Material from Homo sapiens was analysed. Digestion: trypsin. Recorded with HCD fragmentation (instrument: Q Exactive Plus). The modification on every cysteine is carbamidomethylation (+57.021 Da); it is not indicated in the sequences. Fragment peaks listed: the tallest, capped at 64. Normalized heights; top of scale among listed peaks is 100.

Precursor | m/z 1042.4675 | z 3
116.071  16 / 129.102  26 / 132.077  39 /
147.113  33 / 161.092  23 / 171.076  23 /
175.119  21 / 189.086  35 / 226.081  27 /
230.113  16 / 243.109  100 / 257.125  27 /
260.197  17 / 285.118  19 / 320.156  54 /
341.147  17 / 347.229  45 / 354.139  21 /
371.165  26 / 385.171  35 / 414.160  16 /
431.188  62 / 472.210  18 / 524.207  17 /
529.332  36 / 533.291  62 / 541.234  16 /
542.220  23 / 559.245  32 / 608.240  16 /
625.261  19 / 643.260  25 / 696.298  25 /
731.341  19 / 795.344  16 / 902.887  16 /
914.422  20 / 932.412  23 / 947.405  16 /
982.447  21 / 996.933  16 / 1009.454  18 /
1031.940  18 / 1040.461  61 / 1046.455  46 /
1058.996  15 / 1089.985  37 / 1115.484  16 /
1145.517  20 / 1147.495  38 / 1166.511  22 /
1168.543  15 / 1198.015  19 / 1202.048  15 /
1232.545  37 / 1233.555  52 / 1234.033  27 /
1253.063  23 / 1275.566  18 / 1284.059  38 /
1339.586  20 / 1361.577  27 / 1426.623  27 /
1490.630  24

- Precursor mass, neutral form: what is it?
  Mass (neutral) 3124.381 Da, computed as (m/z − 1.00728) × 3.

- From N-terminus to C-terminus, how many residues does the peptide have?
  Its length is 29 residues.

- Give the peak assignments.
  147.11 -> y1; 260.20 -> y2; 347.23 -> y3; 533.29 -> y5; 795.34 -> y7; 932.41 -> y8; 1145.52 -> y10; 1232.55 -> y11; 1361.58 -> y12; 1490.63 -> y13; 902.89 -> y16++; 996.93 -> y18++; 1040.46 -> y19++; 1089.99 -> y20++; 1147.50 -> y21++; 1198.02 -> y22++; 1233.56 -> y23++; 1284.06 -> y24++; 189.09 -> b2; 431.19 -> b4; 559.25 -> b5; 731.34 -> b7; 947.41 -> b9; 1046.46 -> b10; 129.10 -> y1-H2O; 914.42 -> y8-H2O; 982.45 -> y9-CH4SO; 1031.94 -> y19-NH3++; 1275.57 -> y24-NH3++; 1339.59 -> y25-NH3++; 171.08 -> b2-H2O; 285.12 -> b3-H2O; 414.16 -> b4-NH3; 541.23 -> b5-H2O; 542.22 -> b5-NH3; 643.26 -> b6-NH3; 1115.48 -> b11-H2O; 161.09 -> a2; 230.11 -> internal-QT; 243.11 -> internal-NQ; 257.13 -> internal-QQ; 371.17 -> internal-NQQ; 472.21 -> internal-TNQQ

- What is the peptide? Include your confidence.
  STNQQTATDVSTSSNIEESVNHM(ox)DGESLK
Match confidence: 0.99